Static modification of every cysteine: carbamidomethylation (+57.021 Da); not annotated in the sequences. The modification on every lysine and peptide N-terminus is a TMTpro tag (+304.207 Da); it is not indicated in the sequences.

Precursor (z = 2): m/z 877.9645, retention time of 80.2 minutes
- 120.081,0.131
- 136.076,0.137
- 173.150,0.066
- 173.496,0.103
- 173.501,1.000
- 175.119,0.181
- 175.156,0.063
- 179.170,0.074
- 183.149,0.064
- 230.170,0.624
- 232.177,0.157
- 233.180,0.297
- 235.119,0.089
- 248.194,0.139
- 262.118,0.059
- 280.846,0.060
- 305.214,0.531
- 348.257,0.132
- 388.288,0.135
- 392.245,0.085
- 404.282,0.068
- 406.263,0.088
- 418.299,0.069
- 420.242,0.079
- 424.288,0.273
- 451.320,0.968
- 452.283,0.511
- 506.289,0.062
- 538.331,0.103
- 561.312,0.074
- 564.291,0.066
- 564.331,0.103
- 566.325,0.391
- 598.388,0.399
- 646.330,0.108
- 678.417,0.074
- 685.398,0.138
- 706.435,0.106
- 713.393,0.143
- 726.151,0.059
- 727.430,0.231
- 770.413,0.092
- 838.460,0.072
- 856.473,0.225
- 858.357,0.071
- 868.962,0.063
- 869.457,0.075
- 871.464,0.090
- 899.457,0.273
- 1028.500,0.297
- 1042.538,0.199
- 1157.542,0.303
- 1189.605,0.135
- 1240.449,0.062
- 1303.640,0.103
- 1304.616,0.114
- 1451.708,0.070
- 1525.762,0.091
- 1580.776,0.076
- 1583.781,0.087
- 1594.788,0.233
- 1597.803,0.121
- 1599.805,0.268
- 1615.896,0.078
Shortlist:
1. FNFGEEEFK: 0.99
Mods: only the fixed ones
Mass error: -1.6 ppm
Protein's organism: Rattus norvegicus
Residues the ladder does not order: none
Labelled peaks:
y1 +K 451.320
y2 +F 598.388
y3 +E 727.430
y4 +E 856.473
y6 +GE 1042.538
y7 +F 1189.605
y8 +N 1303.640
b1 +F 452.283
b2 +N 566.325
b3 +F 713.393
b4 +G 770.413
b5 +E 899.457
b6 +E 1028.500
b7 +E 1157.542
b8 +F 1304.616
y4-H2O 838.460
a1 424.288
a2 538.331
a3 685.398
a5 871.464
parent-H2O++ 868.962
parent-NH3++ 869.457
internal NF 262.118
immonium F 120.081
intact tag 305.214

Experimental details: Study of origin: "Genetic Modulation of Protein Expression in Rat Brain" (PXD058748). Organism(s): Rattus norvegicus. Sample details: material: whole brain. Digestion protease: trypsin. Data were collected with HCD fragmentation on Orbitrap Fusion.